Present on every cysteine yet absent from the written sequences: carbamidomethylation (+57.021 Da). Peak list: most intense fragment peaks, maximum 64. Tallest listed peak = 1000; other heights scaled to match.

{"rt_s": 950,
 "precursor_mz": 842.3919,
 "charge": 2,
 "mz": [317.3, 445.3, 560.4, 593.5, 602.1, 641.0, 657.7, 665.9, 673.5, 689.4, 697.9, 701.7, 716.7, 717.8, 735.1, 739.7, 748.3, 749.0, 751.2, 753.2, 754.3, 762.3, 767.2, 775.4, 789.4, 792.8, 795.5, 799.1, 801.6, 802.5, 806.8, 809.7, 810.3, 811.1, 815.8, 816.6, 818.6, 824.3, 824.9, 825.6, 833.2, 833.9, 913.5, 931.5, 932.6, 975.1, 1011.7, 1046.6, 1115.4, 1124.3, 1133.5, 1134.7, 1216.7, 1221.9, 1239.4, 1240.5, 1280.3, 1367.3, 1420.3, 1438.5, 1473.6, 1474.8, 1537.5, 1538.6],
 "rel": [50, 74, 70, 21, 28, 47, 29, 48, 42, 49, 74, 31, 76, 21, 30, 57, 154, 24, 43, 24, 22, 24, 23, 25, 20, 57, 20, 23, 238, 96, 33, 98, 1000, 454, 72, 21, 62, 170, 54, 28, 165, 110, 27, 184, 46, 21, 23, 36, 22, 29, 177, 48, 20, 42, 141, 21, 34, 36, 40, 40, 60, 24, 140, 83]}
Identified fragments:
* 317.3 = y3
* 445.3 = y4
* 560.4 = y5
* 641.0 = y11 2+
* 673.5 = y6
* 697.9 = y12 2+
* 735.1 = b7-H2O
* 748.3 = y13 2+
* 753.2 = b7
* 833.2 = precursor-H2O 2+
* 913.5 = y8-H2O
* 931.5 = y8
* 932.6 = y8 isotope
* 1046.6 = y9
* 1115.4 = y10-H2O
* 1124.3 = b10
* 1133.5 = y10
* 1134.7 = y10 isotope
* 1239.4 = b11
* 1240.5 = b11 isotope
* 1438.5 = b13
* 1537.5 = b14
* 1538.6 = b14 isotope
Peptide call: STTNM(+15.99)SDEEIDKAVK (0.99)
Modified residues: oxidation on M5 | Calculated monoisotopic mass: 1682.7669 Da | Explained intensity: 34% | Backbone bonds with an ion: 12 of 14 | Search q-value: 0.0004

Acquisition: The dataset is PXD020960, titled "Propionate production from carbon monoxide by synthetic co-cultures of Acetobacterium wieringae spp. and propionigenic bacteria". The study covers Acetobacterium wieringae and Anaerotignum neopropionicum DSM 3847. Recorded for this sample: strain: Acetobacterium wieringae strain JM + Anaerotignum neopropionicum DSM 3847; material: cell pellet; treatment: carbon monoxide with 20 mM acetate; medium: basal medium with 1 mM formate, 0.1 g/L yeast extract, 20 mM acetate, CO/N2/CO2 (50:30:20) headspace; time: day 15; extract: SDS lysate, in-gel trypsin digest; fraction: gel slice 2. The proteins underwent trypsin digestion. Precursors were fragmented using CID; instrument: LTQ Orbitrap. Fragments were measured at unit resolution, so match them within 0.5 m/z.